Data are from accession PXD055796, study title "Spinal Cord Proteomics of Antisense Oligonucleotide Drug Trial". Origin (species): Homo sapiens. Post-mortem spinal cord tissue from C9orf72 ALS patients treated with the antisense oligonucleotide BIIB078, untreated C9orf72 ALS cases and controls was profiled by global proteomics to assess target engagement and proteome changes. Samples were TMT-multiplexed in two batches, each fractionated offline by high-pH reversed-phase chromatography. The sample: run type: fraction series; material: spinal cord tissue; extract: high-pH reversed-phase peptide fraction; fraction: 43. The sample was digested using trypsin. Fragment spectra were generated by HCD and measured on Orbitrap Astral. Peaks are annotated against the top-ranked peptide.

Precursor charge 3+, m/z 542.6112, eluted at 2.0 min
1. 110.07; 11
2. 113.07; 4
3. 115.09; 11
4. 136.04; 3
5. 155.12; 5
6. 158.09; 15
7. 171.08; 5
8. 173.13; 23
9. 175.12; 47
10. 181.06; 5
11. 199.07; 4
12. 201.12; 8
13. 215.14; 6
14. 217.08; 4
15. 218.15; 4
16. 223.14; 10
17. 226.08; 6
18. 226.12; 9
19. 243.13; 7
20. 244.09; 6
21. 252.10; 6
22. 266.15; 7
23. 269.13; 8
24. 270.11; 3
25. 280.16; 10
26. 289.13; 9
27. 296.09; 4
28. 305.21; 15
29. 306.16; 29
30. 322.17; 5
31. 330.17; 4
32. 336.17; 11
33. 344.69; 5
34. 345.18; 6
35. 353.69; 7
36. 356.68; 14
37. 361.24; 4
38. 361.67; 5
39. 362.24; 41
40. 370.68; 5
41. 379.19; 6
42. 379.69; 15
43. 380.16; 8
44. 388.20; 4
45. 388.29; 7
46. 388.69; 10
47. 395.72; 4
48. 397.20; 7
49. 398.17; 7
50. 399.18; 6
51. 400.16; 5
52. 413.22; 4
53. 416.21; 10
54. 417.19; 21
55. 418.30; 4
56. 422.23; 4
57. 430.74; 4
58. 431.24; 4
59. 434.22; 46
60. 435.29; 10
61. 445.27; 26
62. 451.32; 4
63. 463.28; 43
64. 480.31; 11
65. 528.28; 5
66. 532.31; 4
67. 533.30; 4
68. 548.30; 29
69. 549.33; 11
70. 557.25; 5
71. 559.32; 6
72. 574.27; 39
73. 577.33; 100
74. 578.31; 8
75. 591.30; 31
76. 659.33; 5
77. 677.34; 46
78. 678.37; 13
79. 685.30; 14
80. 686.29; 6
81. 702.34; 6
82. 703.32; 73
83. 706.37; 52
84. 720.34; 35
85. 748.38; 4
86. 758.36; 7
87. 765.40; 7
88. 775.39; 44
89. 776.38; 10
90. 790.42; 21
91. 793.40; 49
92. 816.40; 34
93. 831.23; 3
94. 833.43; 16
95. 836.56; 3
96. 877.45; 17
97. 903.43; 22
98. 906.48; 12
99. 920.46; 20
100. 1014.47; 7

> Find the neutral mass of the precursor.
First m/z − 1.00728, then × 3: 1624.812 Da.

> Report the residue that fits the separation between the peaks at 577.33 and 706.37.
A gap of 129.04 fits glutamate (E), residue mass 129.04.

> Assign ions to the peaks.
158.09 -> y1-NH3; 173.13 -> SL-CO internal; 175.12 -> y1; 199.07 -> ES-H2O internal; 201.12 -> SL internal; 215.14 -> LE-CO internal; 217.08 -> ES internal; 226.08 -> NE-H2O internal; 243.13 -> LE internal; 244.09 -> NE internal; 289.13 -> y2-NH3; 305.21 -> cleaved tag; 306.16 -> y2; 362.24 -> b1; 416.21 -> y3-H2O; 417.19 -> y3-NH3; 434.22 -> y3; 435.29 -> a2; 445.27 -> b2-H2O; 463.28 -> b2; 528.28 -> LER[Deamidated]Q internal; 549.33 -> a3; 559.32 -> b3-H2O; 574.27 -> y4-NH3; 577.33 -> b3; 591.30 -> y4; 678.37 -> a4; 702.34 -> y5-H2O; 703.32 -> y5-NH3; 706.37 -> b4; 720.34 -> y5; 765.40 -> a5; 775.39 -> b5-H2O; 776.38 -> b5-NH3; 793.40 -> b5; 816.40 -> y6-NH3; 833.43 -> y6; 903.43 -> y7-NH3; 906.48 -> b6; 920.46 -> y7

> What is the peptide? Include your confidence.
#1 [TMTpro]-GTNESLER[Deamidated]QMR, probability 0.90

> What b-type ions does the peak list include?
b1, b2, b3, b4, b5 and b6.

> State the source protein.
Vimentin (VIM, P08670), residues 335 to 345 (not unique: other genes encoding it, 1).